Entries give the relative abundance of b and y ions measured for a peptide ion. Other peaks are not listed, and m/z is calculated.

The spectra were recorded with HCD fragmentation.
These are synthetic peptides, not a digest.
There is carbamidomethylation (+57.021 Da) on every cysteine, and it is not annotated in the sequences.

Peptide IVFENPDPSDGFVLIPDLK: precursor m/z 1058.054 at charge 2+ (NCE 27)
213.160	14	b2
260.197	15	y2
360.228	9	b3
472.277	100	y4
489.271	9	b4
585.361	12	y5
603.314	13	b5
698.445	7	y6
756.901	11	y14²⁺
813.922	6	y15²⁺
1001.603	6	y9
1300.715	31	y12
1318.595	5	b12
1512.794	36	y14
1643.832	8	b15

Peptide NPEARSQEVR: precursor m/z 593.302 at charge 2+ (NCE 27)
175.119	29	y1
212.103	4	b2
274.187	100	y2
341.146	3	b3
412.183	4	b4
423.233	42	y7²⁺
487.754	10	y8²⁺
506.246	4	b9²⁺
536.281	6	y9²⁺
568.284	5	b5
618.321	6	y5
912.417	78	b8
1011.485	18	b9

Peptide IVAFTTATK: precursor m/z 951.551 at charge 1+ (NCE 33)
147.113	12	y1
213.160	61	b2
248.160	34	y2
284.197	100	b3
319.198	42	y3
420.245	77	y4
431.265	18	b4
521.293	84	y5
532.313	14	b5
633.361	7	b6
668.361	64	y6
704.398	7	b7
739.398	59	y7
805.445	5	b8
838.467	12	y8

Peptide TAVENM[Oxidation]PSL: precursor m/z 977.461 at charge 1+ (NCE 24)
173.092	1	b2
219.134	1	y2
272.160	1	b3
316.187	15	y3
401.203	1	b4
463.222	19	y4
515.246	5	b5
577.265	16	y5
662.281	100	b6
706.308	12	y6
759.334	4	b7
805.376	17	y7
846.366	7	b8
876.413	1	y8

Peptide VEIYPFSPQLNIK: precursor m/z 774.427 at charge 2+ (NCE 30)
147.113	3	y1
229.118	96	b2
260.197	2	y2
342.202	60	b3
356.721	1	y6²⁺
374.240	4	y3
400.237	1	y7²⁺
473.771	1	y8²⁺
487.324	3	y4
505.266	4	b4
522.298	33	y9²⁺
602.318	1	b5
603.830	15	y10²⁺
615.382	1	y5
712.435	23	y6
749.387	1	b6
799.467	16	y7
836.419	1	b7
946.536	10	y8
1043.588	100	y9
1061.530	1	b9
1174.614	1	b10
1206.652	16	y10
1319.736	5	y11

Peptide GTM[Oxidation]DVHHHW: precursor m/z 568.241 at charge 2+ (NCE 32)
159.076	16	b2
205.097	14	y1
342.156	100	y2
358.175	10	y5²⁺
421.139	26	b4
466.196	43	b8²⁺
479.215	58	y3
489.206	54	y7²⁺
520.207	13	b5
539.730	25	y8²⁺
616.274	49	y4
657.266	29	b6
715.342	30	y5
794.325	31	b7
830.369	44	y6
931.384	17	b8
977.405	17	y7

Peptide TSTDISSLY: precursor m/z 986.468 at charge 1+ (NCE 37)
182.081	6	y1
189.087	100	b2
290.135	5	b3
295.165	8	y2
405.162	96	b4
518.246	9	b5
605.278	2	b6
692.310	1	b7

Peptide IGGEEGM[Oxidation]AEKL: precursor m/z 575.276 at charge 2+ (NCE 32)
132.102	4	y1
171.113	25	b2
228.134	7	b3
260.197	17	y2
357.177	4	b4
389.239	4	y3
460.277	8	y4
607.312	2	y5
664.333	19	y6
793.376	22	y7
890.356	5	b9
922.419	4	y8
979.440	30	y9
1018.451	8	b10
1036.462	100	y10

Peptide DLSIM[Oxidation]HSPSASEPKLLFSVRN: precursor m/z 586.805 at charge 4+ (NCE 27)
133.061	4	y1
229.118	16	b2
238.135	1	y4²⁺
289.162	1	y2
311.669	1	y5²⁺
316.150	3	b3
388.230	1	y3
400.684	1	b7²⁺
475.262	4	y4
492.726	1	b9²⁺
515.619	3	y14³⁺
537.327	11	y9²⁺
590.316	3	y16³⁺
601.848	1	y10²⁺
622.331	5	y5
639.328	15	y17³⁺
645.364	5	y11²⁺
677.023	10	y18³⁺
680.883	4	y12²⁺
706.033	100	y19³⁺
724.399	3	y13²⁺
735.415	3	y6
772.925	10	y14²⁺
800.361	1	b7
816.441	5	y15²⁺
848.499	3	y7
861.940	1	b16²⁺
884.971	5	y16²⁺
958.488	2	y17²⁺
1073.647	1	y9

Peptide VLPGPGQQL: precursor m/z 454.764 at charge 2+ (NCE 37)
132.102	100	y1
213.160	37	b2
260.160	14	y2
367.234	6	b4
542.293	29	y5
599.315	12	y6
696.367	30	y7
777.425	8	b8

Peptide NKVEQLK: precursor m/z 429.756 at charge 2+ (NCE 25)
147.113	16	y1
243.145	17	b2
260.197	3	y2
342.214	12	b3
372.734	28	y6²⁺
388.255	3	y3
471.256	3	b4
517.298	41	y4
599.315	6	b5
616.366	100	y5
712.399	10	b6
744.461	9	y6

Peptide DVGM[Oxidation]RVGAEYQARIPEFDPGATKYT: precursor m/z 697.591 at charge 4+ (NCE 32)
120.066	7	y1
215.103	12	b2
272.124	2	b3
283.129	7	y2
366.179	1	b7²⁺
369.195	100	y7²⁺
401.697	1	b8²⁺
411.224	8	y3
426.709	4	y8²⁺
466.219	3	b9²⁺
512.271	7	y4
547.750	1	b10²⁺
575.261	2	b5
583.309	6	y5
611.780	1	b11²⁺
613.290	1	y11²⁺
640.330	16	y6
647.298	1	b12²⁺
674.329	2	b6
725.349	11	b13²⁺
731.350	2	b7
737.383	43	y7
747.883	1	y13²⁺
781.891	8	b14²⁺
783.402	2	y14²⁺
802.388	3	b8
830.417	4	b15²⁺
847.431	1	y15²⁺
852.410	3	y8
858.420	5	y23³⁺
894.939	24	b16²⁺
928.963	1	y16²⁺
931.430	9	b9
968.473	8	b17²⁺
999.478	1	y9
1025.986	33	b18²⁺
1094.494	2	b10

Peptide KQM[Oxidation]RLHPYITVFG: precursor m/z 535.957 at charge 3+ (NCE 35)
223.108	100	y2
405.724	21	b6²⁺
423.224	6	y4
454.250	11	b7²⁺
535.782	63	b8²⁺
592.324	46	b9²⁺
601.838	40	y10²⁺
642.848	51	b10²⁺
673.381	4	b5
692.382	20	b11²⁺
810.440	44	b6

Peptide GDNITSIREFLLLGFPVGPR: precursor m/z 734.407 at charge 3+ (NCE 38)
173.056	11	b2
175.119	13	y1
263.161	14	y5²⁺
272.172	6	y2
287.099	19	b3
329.193	9	y3
428.262	7	y4
525.314	54	y5
672.383	17	y6
729.404	100	y7
842.488	49	y8
850.996	18	y15²⁺
901.520	58	y16²⁺
955.572	19	y9
958.062	6	y17²⁺
1133.559	11	b10
1246.643	13	b11
1359.727	8	b12